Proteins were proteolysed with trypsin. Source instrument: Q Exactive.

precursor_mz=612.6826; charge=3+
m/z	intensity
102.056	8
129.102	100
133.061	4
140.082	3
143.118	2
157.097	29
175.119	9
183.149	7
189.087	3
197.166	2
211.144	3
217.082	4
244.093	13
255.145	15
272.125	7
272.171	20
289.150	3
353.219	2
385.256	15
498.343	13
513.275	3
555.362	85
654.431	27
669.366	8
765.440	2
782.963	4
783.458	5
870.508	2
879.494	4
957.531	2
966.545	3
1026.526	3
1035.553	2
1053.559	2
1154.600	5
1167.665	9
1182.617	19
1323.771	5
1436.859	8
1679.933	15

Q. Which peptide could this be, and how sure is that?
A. GVDQIRPLSSEVGLLPR
P(correct): 0.99

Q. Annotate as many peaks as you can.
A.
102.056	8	imm E
129.102	100	a2
133.061	4	none
140.082	3	none
143.118	2	none
157.097	29	b2
175.119	9	y1
183.149	7	int PL-CO
189.087	3	int SE-CO
197.166	2	none
211.144	3	int PL
217.082	4	int SE
244.093	13	int DQ
255.145	15	y2-NH3
272.125	7	b3
272.171	20	y2
289.150	3	none
353.219	2	none
385.256	15	y3
498.343	13	y4
513.275	3	b5
555.362	85	y5
654.431	27	y6
669.366	8	b6
765.440	2	none
782.963	4	y14^2+
783.458	5	y7
870.508	2	y8
879.494	4	b8
957.531	2	y9
966.545	3	b9
1026.526	3	none
1035.553	2	b10-H2O
1053.559	2	b10
1154.600	5	none
1167.665	9	y11
1182.617	19	b11
1323.771	5	y12
1436.859	8	y13
1679.933	15	y15

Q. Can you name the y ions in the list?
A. y1, y2, y3, y4, y5, y6, y7, y8, y9, y11, y12, y13, y14 and y15.